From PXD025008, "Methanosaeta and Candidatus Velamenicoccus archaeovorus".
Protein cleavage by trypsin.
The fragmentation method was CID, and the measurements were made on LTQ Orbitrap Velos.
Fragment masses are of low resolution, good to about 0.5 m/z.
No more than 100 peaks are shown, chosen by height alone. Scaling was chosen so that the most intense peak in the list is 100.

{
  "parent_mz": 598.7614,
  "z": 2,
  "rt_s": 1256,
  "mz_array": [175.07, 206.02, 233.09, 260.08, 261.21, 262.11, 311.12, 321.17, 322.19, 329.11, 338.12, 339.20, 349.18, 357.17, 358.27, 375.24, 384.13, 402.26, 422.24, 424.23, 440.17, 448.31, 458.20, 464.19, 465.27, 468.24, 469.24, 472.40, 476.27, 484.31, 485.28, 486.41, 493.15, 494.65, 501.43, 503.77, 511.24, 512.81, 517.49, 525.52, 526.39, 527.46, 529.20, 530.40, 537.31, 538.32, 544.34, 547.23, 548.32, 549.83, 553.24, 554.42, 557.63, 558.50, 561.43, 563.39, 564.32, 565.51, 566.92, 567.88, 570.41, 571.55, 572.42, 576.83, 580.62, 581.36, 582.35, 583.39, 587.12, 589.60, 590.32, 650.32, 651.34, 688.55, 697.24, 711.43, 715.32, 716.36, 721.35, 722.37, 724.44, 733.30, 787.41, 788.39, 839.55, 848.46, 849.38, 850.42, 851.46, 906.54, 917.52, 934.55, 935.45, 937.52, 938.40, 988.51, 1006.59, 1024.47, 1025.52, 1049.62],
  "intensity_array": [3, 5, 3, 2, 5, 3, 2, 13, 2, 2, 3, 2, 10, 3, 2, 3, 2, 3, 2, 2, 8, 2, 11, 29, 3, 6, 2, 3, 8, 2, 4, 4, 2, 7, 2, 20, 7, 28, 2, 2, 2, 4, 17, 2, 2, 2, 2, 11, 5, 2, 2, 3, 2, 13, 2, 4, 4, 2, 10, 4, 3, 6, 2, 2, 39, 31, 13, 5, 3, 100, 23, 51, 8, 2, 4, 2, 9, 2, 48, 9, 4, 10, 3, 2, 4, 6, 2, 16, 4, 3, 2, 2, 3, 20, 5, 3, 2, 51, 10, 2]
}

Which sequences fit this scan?
TASSEAWDSSR
How sure: 99%

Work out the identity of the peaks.
y(1) = 175.07 | b(3) = 260.08 | y(3) = 349.18 | b(5)-18 = 458.20 | y(4) = 464.19 | y(4)+i = 465.27 | b(5) = 476.27 | y(9)-18(2+) = 503.77 | y(9)(2+) = 512.81 | b(6)-18 = 529.20 | b(6) = 547.23 | precursor-18(2+) = 589.60 | y(5) = 650.32 | y(5)+i = 651.34 | b(7)-18 = 715.32 | b(7)-18+i = 716.36 | y(6) = 721.35 | y(6)+i = 722.37 | b(7) = 733.30 | b(8) = 848.46 | b(8)+i = 849.38 | y(7) = 850.42 | y(7)+i = 851.46 | b(9) = 935.45 | y(8) = 937.52 | y(8)+i = 938.40 | y(9) = 1024.47 | y(9)+i = 1025.52